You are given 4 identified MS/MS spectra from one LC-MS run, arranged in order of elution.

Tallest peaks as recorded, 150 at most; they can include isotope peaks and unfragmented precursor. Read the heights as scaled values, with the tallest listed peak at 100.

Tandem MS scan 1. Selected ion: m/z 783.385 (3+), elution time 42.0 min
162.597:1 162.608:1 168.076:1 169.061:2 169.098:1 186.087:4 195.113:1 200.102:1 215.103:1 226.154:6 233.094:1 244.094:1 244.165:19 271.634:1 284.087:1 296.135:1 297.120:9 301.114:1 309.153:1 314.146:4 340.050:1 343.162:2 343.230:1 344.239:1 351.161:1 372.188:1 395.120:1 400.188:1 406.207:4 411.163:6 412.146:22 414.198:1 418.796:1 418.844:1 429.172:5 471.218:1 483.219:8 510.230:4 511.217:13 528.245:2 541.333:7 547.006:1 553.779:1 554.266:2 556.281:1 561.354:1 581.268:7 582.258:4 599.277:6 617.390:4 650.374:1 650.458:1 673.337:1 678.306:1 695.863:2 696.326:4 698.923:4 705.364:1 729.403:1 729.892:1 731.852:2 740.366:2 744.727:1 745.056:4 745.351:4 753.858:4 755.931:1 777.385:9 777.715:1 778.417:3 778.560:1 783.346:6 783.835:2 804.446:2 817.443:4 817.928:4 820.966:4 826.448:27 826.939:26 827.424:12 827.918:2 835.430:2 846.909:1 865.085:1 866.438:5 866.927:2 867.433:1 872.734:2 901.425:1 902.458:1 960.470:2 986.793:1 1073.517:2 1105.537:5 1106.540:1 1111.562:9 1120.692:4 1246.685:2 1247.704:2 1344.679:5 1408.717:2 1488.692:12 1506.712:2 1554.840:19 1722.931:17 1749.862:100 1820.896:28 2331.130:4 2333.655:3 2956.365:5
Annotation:
- y2+, 244.165
- y3+, 343.230
- y5+, 541.333
- y12+, 1344.679
- y16+, 1749.862
- y17+, 1820.896
- b2+, 186.087
- b3+, 314.146
- b4+, 429.172
- b5+, 528.245
- b6+, 599.277
- b7+, 696.326
- y2-H2O+, 226.154
- y12-H3PO4+, 1246.685
- y14-H3PO4++, 729.403
- y15-H3PO4+, 1554.840
- y16-H3PO4++, 826.448
- y16-H2O++, 866.438
- y16-NH3++, 866.927
- y17-H3PO4+, 1722.931
- y20-NH3++, 1073.517
- b2-H2O+, 168.076
- b2-NH3+, 169.061
- b3-H2O+, 296.135
- b3-NH3+, 297.120
- b4-H2O+, 411.163
- b4-NH3+, 412.146
- b5-H2O+, 510.230
- b5-NH3+, 511.217
- b6-H2O+, 581.268
- b6-NH3+, 582.258
- prec-H2O+++, 777.385
- int AP, 169.098
- int PP, 195.113
- int DV, 215.103
- int QD, 244.094
- int GQD, 301.114
- int PPN, 309.153
- int QDV, 343.162
- int PPPN, 406.207
- int QDVA, 414.198
- prec-H2O+++ iso1, 777.715
- y16-NH3++ iso1, 867.433
Call: QGQDVAPPPNPGPQRTS(+79.97)PTVPK
Match probability: 90%
Next best: QGQDVAPPPNPGPQRT(+79.97)SPTVPK (confidence 10%)
The doubt is over which residue is modified.
Cleavages seen: 10 of 21
Order not fixed by the main ion series: Q1-G2, P8-N10, P11-S17, P18-T19, P21-K22

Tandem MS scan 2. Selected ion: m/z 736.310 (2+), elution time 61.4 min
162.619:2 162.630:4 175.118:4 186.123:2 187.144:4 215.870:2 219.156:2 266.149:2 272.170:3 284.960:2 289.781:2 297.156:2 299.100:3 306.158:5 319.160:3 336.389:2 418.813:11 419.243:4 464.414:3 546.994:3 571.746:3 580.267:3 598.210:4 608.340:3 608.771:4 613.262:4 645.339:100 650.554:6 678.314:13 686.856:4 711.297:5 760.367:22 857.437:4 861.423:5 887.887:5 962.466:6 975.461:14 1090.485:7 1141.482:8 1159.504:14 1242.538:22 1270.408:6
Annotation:
- y1+, 175.118
- y2+, 306.158
- y3+, 419.243
- y5+, 645.339
- y6+, 760.367
- y7+, 861.423
- y8+, 975.461
- y9+, 1090.485
- y10-H3PO4+, 1159.504
- y10-H3PO4++, 580.267
- a2+, 187.144
Call: LTS(+79.97)DNTDPEIMR
Match probability: 90%
Next best: LT(+79.97)SDNTDPEIMR (confidence 5%)
The doubt is over which residue is modified.
Cleavages seen: 8 of 11
Order not fixed by the main ion series: L1-S3, P8-E9

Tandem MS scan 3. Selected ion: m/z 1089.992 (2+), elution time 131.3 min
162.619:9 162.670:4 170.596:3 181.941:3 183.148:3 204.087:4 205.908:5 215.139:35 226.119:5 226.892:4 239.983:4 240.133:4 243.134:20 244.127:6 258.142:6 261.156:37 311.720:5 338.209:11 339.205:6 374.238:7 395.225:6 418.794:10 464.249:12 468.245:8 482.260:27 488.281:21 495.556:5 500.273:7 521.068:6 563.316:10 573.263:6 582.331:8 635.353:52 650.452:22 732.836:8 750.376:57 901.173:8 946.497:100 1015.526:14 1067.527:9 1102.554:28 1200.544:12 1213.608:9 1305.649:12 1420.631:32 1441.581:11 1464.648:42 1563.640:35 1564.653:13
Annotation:
- y2+, 261.156
- y3+, 374.238
- y4+, 488.281
- y5+, 635.353
- y6+, 750.376
- y8+, 946.497
- y10+, 1200.544
- y12+, 1420.631
- b2+, 243.134
- b5+, 500.273
- y2-NH3+, 244.127
- y9-H3PO4+, 1015.526
- y10-H3PO4+, 1102.554
- y13-NH3+, 1563.640
- b3-H2O+, 338.209
- b4-H2O+, 395.225
- b5-H2O+, 482.260
- a2+, 215.139
- int PVDFN, 573.263
- y13-NH3+ iso1, 1564.653
Call: EILGSVC(+57.02)GYSS(+79.97)PVDFNINK
Match probability: 95%
Cleavages seen: 10 of 18
Order not fixed by the main ion series: E1-I2, L3-S5, V6-C7, G8-Y9, S10-S11, P12-V13, N18-K19

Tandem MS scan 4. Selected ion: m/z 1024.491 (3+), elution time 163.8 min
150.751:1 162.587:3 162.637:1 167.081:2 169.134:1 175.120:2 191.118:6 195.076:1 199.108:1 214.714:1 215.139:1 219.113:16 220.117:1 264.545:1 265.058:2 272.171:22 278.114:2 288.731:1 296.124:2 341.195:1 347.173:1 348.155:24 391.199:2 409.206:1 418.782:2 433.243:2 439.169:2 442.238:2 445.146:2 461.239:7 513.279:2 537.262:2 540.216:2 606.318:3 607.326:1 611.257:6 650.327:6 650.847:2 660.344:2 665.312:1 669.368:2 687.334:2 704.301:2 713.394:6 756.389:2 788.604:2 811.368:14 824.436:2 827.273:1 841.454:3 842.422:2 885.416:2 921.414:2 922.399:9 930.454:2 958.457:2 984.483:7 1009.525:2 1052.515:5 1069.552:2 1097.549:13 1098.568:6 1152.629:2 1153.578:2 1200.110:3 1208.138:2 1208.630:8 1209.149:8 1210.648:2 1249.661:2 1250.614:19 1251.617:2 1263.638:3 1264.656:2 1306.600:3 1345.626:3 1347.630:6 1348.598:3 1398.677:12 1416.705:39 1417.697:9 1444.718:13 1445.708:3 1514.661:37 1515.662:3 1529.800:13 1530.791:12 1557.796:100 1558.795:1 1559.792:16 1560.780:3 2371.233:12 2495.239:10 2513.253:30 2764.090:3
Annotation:
- y1+, 175.120
- y2+, 272.171
- y3+, 439.169
- y4+, 540.216
- y5+, 611.257
- y7+, 811.368
- y9+, 1052.515
- y11+, 1250.614
- y13+, 1514.661
- b2+, 219.113
- b3+, 348.155
- b4+, 461.239
- b6+, 687.334
- b11+, 1345.626
- b12+, 1444.718
- b13+, 1557.796
- y3-H3PO4+, 341.195
- y4-H3PO4+, 442.238
- y5-H3PO4+, 513.279
- y7-H3PO4+, 713.394
- y8-H3PO4+, 841.454
- y8-H2O+, 921.414
- y8-NH3+, 922.399
- y11-H3PO4+, 1152.629
- y13-H3PO4+, 1416.705
- y22-H3PO4+, 2513.253
- b9-H2O+, 1069.552
- a2+, 191.118
- a4+, 433.243
- a13+, 1529.800
- int PT, 199.108
- int TL, 215.139
- int PS(+79.97), 265.058
- int PS(+79.97)PTLQ, 704.301
- b2+ iso1, 220.117
- y11+ iso1, 1251.617
- y13-H3PO4+ iso1, 1417.697
- y13+ iso1, 1515.662
- a13+ iso1, 1530.791
- b13+ iso1, 1558.795
Call: FAELPEFRPEEVLPS(+79.97)PTLQSLATS(+79.97)PR
Match probability: 99%
Cleavages seen: 15 of 25
Order not fixed by the main ion series: F1-A2, P5-E6, F7-E11, P14-S15, P16-T17, L18-Q19, S20-L21

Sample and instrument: The sample originates from Carassius carassius. Brain tissue lysed, acetone-precipitated, reduced, alkylated and trypsin-digested; phosphopeptides enriched on TiO2; nano-LC C18 50 cm, 180 min gradient; Q Exactive data-dependent top-10 HCD, label-free quantitation. Sample details: material: brain; extract: phosphopeptides (TiO2 enrichment). Proteolysis was carried out with trypsin. Spectra from Q Exactive.